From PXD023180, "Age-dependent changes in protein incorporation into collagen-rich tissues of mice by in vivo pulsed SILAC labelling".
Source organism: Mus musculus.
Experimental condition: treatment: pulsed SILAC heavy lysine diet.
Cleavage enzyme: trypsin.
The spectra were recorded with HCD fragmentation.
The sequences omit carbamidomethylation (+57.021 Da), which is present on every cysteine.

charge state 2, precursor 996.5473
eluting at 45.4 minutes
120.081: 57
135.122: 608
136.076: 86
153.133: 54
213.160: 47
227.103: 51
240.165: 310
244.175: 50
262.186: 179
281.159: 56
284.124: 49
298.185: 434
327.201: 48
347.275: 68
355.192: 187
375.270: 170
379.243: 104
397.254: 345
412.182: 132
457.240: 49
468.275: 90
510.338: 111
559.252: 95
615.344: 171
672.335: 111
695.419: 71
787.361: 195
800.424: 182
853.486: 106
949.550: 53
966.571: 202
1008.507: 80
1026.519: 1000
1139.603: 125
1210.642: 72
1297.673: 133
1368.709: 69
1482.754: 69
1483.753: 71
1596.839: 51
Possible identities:
1. YK(+6.02)VLNASAIPEGQFIDSK(+6.02) (confidence 99%)
Mods: a heavy SILAC label on K2 and a heavy SILAC label on K18 | Elemental formula: C78[13C]12H142N22O28 | Error: +1.7 ppm | Explained intensity: 89% | Backbone bonds with an ion: 14 of 17 | Observed mass: 1991.080 Da | Order not shown by the fragments: Y1-K2, P10-E11, G12-Q13
Ion assignments: 120.081 -> imm F; 135.122 -> y1-H2O; 136.076 -> imm Y; 153.133 -> y1; 213.160 -> int VL; 227.103 -> int PE; 240.165 -> y2; 281.159 -> b2-NH3; 284.124 -> int PEG; 298.185 -> b2; 327.201 -> int VLN; 347.275 -> int K(+6.02)VL; 355.192 -> y3; 379.243 -> b3-H2O; 397.254 -> b3; 412.182 -> int PEGQ; 468.275 -> y4; 510.338 -> b4; 559.252 -> int PEGQF; 615.344 -> y5; 672.335 -> int PEGQFI; 695.419 -> b6; 800.424 -> y7; 853.486 -> b8; 949.550 -> b9-NH3; 966.571 -> b9; 1008.507 -> y9-H2O; 1026.519 -> y9; 1139.603 -> y10; 1210.642 -> y11; 1297.673 -> y12; 1368.709 -> y13; 1482.754 -> y14; 1483.753 -> y14 isotope